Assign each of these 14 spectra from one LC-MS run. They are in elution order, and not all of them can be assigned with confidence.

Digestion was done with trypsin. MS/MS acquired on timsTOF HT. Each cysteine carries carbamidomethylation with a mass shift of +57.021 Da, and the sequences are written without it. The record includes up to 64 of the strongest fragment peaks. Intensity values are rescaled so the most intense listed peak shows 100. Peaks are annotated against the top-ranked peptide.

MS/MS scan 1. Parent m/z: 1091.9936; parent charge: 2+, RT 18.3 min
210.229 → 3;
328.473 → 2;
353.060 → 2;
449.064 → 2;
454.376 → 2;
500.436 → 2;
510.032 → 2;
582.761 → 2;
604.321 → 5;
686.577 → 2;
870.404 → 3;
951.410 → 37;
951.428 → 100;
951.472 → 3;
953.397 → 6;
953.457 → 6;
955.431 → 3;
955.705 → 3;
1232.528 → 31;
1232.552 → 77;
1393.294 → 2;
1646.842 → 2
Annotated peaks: nothing assigned
Putative IDs: unidentified

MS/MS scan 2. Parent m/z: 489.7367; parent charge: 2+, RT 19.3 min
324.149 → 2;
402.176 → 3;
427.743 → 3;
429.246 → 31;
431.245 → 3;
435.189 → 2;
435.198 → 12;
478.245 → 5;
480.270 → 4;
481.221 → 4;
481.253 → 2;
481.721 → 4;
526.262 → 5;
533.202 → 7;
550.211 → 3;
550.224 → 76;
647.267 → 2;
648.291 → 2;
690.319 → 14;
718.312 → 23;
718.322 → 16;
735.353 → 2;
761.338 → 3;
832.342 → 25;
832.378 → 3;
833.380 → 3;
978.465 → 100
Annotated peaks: 324.149 (b5++), 429.246 (y4), 435.198 (b3), 481.221 (p-NH3++), 481.721 (p-NH3++ iso1), 526.262 (y5-H2O), 533.202 (b4-NH3), 550.224 (b4), 647.267 (b5), 690.319 (a6), 718.312 (b6), 832.342 (b7), 978.465 (p)
Putative IDs:
* RYDDPANK, probability 85%
* other, probability 15%

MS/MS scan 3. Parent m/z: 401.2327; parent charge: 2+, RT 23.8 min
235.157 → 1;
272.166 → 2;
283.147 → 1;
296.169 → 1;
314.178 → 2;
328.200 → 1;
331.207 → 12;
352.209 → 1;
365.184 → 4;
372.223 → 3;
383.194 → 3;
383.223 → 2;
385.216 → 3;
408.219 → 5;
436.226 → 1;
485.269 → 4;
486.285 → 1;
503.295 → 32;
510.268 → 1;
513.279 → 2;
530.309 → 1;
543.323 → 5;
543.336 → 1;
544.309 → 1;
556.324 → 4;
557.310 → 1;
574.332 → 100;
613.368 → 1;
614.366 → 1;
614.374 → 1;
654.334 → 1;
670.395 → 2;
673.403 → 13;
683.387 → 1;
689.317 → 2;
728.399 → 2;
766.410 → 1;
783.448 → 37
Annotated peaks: 314.178 (y3-NH3), 328.200 (y7-H2O++), 331.207 (y3), 383.194 (b4-NH3), 385.216 (y4-NH3), 503.295 (y5), 510.268 (b6-H2O), 556.324 (y6-H2O), 557.310 (y6-NH3), 574.332 (y6), 673.403 (y7)
Putative IDs:
* QVATAGVR, probability 85%
* other, probability 15%

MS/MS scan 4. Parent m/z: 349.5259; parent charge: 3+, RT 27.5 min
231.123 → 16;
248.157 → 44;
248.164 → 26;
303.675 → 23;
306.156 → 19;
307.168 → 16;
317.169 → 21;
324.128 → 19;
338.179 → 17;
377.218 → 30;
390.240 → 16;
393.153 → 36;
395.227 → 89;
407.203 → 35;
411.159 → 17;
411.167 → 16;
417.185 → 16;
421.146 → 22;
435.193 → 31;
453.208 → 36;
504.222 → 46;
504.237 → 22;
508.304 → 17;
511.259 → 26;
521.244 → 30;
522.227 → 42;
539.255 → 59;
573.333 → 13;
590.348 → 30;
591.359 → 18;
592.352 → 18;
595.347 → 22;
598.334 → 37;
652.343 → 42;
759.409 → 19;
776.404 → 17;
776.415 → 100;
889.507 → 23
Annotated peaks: 248.164 (y2), 306.156 (b3-NH3), 324.128 (internal HGE), 377.218 (y3-H2O), 395.227 (y3), 435.193 (b4-NH3), 508.304 (y4), 511.259 (a5), 521.244 (b5-H2O), 522.227 (b5-NH3), 539.255 (b5), 595.347 (y5), 652.343 (b6)
Putative IDs:
* KHGESIFTK, probability 50%
* other, probability 50%

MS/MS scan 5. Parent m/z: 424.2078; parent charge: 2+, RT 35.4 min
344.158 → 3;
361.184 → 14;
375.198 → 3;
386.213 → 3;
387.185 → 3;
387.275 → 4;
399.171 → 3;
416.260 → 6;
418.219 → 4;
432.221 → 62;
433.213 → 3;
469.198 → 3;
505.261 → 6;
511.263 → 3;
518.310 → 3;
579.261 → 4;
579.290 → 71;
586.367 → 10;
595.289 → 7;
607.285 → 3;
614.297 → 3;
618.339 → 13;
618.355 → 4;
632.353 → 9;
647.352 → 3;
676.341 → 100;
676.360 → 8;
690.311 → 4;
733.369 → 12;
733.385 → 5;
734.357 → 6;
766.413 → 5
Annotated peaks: 344.158 (y3-NH3), 361.184 (y3), 387.185 (y7-NH3++), 399.171 (b4-NH3), 432.221 (y4), 579.290 (y5), 676.341 (y6)
Putative IDs:
* GNPFAADR, probability 90%

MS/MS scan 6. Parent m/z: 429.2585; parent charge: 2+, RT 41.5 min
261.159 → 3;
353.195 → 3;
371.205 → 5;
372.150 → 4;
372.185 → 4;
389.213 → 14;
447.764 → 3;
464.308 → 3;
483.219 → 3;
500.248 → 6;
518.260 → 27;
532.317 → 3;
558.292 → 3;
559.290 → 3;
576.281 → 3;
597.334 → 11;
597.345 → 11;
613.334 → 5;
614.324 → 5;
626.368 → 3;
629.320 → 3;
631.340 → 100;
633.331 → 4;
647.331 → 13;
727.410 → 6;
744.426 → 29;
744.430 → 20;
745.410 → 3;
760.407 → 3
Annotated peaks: 261.159 (y3), 371.205 (y4-H2O), 372.150 (internal EQGG), 372.185 (y4-NH3), 389.213 (y4), 500.248 (y5-H2O), 518.260 (y5), 613.334 (y6-H2O), 614.324 (y6-NH3), 631.340 (y6), 727.410 (y7-NH3), 744.426 (y7)
Putative IDs:
* LLLEQGGK, probability 95%

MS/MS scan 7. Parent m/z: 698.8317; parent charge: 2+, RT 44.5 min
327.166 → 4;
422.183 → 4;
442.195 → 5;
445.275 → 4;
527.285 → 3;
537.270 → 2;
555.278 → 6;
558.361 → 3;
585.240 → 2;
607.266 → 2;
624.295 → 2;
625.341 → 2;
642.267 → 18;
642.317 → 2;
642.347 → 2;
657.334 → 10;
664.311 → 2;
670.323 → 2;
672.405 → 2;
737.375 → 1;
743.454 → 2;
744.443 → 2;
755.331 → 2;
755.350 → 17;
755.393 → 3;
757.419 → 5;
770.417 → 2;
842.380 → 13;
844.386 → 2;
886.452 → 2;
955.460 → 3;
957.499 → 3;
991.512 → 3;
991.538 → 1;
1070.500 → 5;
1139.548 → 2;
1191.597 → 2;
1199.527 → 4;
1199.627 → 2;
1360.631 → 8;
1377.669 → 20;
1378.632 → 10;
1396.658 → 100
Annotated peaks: nothing assigned
Putative IDs: unassigned

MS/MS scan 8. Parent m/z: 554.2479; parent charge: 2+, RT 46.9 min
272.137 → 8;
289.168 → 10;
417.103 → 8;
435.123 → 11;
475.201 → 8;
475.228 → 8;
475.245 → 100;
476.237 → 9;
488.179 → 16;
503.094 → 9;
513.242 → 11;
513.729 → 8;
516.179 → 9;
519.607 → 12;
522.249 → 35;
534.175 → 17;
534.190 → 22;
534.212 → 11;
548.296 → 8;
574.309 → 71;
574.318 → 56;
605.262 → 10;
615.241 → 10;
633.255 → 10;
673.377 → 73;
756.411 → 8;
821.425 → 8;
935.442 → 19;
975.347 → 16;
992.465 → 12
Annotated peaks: nothing assigned
Putative IDs: no peptide assigned

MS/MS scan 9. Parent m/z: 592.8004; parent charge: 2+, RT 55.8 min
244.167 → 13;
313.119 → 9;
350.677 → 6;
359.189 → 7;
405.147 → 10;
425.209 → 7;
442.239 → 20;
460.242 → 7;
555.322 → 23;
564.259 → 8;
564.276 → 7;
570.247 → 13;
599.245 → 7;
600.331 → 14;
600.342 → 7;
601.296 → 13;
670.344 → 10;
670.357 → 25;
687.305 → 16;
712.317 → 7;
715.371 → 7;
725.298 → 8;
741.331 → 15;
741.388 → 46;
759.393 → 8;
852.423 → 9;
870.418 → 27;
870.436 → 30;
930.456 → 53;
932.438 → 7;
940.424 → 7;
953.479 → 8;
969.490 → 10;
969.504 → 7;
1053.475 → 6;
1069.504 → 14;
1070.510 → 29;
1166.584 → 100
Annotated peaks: nothing assigned
Putative IDs: not identified

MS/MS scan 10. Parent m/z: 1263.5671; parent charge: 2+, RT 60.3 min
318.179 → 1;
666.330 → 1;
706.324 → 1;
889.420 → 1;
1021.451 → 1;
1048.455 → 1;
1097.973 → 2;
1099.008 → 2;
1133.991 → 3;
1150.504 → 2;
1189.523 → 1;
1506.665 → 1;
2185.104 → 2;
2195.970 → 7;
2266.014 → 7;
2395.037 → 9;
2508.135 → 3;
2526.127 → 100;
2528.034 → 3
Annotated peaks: nothing assigned
Putative IDs: no reliable match

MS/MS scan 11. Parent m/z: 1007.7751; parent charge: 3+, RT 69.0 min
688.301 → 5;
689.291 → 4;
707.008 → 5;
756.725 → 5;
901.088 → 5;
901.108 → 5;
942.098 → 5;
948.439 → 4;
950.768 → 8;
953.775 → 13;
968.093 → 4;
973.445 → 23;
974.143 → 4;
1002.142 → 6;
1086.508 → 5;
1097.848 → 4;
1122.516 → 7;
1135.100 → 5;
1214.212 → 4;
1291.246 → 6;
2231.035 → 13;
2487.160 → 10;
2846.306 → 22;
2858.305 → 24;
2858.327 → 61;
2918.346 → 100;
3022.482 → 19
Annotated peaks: nothing assigned
Putative IDs: unassigned

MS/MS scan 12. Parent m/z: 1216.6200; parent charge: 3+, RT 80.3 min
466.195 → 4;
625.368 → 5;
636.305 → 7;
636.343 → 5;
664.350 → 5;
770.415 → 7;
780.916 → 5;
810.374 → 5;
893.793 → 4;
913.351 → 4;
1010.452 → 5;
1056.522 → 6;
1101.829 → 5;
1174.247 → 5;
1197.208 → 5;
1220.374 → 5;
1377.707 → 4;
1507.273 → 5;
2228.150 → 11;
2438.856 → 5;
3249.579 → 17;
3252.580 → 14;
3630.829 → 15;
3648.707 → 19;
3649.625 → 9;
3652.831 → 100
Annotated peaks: nothing assigned
Putative IDs: none found

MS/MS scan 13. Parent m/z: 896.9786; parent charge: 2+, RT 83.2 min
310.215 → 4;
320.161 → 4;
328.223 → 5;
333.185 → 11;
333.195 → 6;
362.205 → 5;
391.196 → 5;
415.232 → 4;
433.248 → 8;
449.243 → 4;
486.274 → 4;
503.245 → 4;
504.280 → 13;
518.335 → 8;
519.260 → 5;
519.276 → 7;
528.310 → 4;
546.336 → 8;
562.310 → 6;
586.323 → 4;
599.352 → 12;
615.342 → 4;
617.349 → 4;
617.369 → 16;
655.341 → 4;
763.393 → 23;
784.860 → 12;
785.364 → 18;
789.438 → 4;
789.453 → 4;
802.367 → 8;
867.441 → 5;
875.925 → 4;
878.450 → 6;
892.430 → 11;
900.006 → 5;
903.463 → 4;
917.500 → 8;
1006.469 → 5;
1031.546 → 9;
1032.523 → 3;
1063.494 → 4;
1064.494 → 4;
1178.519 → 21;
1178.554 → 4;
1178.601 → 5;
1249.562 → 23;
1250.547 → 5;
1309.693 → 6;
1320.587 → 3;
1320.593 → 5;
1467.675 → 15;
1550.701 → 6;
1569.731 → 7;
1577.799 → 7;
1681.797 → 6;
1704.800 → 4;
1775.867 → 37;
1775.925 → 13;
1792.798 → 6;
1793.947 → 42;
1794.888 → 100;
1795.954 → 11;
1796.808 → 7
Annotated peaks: 362.205 (y3), 449.243 (y4), 562.310 (y5), 615.342 (b6), 789.453 (y8), 917.500 (y10), 1031.546 (y11), 1178.601 (y12)
Putative IDs:
* LSATELFNGAGGLLSSQK, probability 80%
* other, probability 20%

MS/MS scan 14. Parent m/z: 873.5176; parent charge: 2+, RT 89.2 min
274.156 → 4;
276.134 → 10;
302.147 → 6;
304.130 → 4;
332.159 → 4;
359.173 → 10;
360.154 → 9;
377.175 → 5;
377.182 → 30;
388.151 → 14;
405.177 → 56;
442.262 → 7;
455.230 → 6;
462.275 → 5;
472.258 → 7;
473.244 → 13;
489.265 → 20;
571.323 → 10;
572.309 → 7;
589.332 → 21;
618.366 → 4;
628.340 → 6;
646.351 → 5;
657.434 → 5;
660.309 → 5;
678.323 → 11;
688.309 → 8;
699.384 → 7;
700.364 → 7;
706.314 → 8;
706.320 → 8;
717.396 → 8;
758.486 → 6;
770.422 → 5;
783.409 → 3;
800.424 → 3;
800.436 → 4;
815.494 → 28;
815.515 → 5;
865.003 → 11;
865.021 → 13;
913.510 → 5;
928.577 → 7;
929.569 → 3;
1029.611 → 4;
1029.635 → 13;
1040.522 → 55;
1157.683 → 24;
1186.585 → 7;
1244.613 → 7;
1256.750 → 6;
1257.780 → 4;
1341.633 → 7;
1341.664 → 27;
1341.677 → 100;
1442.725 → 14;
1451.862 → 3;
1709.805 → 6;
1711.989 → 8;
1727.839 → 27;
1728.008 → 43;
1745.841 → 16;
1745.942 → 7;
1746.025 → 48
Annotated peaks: 442.262 (b5), 571.323 (b6-H2O), 589.332 (b6), 657.434 (y5), 699.384 (b7-H2O), 700.364 (b7-NH3), 717.396 (b7), 865.003 (p-NH3++), 1029.611 (y8), 1157.683 (y9)
Putative IDs:
* TGILGFQSERLKQLR, probability 65%
* other, probability 35%